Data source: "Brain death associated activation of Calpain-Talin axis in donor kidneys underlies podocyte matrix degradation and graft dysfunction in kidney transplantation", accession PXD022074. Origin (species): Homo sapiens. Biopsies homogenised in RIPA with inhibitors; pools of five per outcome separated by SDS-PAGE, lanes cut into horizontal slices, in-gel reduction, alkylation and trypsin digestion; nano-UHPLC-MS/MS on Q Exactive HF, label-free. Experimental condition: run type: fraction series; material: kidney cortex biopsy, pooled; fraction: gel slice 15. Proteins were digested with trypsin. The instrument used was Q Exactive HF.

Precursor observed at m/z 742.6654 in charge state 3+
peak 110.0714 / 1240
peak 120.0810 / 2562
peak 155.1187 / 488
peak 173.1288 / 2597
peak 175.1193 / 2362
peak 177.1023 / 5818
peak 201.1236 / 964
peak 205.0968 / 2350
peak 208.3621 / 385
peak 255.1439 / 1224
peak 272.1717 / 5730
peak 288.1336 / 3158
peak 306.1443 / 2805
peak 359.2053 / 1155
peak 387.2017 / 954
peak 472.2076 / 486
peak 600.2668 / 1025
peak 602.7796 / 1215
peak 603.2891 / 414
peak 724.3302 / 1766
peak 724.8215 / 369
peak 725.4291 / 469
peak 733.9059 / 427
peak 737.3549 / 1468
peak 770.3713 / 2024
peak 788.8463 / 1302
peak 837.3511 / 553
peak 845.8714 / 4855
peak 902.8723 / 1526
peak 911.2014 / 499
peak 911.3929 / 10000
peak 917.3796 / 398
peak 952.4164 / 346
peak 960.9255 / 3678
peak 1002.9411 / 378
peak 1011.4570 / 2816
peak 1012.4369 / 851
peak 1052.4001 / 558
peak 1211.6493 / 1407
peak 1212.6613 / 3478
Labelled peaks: {"y1 +R": 175.1193, "y3 +HC[Carbamidomethyl]": 472.2076, "y4 +Q": 600.2668, "y6 +AV": 770.3713, "y9++ +RYD": 602.7796, "y11++ +NE": 724.3302, "y12++ +E": 788.8463, "y13++ +N": 845.8714, "y14++ +M": 911.3929, "y15++ +V": 960.9255, "y16++ +T": 1011.4570, "b2 +GF": 205.0968, "b3 +T": 306.1443, "y13-NH3++": 837.3511, "y14-NH3++": 902.8723, "y15-NH3++": 952.4164, "y16-NH3++": 1002.9411, "b3-H2O": 288.1336, "b4-H2O": 387.2017, "a2": 177.1023, "TV-CO internal": 173.1288, "TV internal": 201.1236, "imm H": 110.0714, "imm F": 120.0810}
Leading candidate: GFTVMNENERYDAVQHC[Carbamidomethyl]R
Conf.: 0.99
Other candidates: n/a
PTMs: carbamidomethylation on C17; Elemental formula: C92H140N30O31S2; Matched intensity: 75%; Cleavages seen: 11 of 17; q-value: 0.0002; Protein's organism: Homo sapiens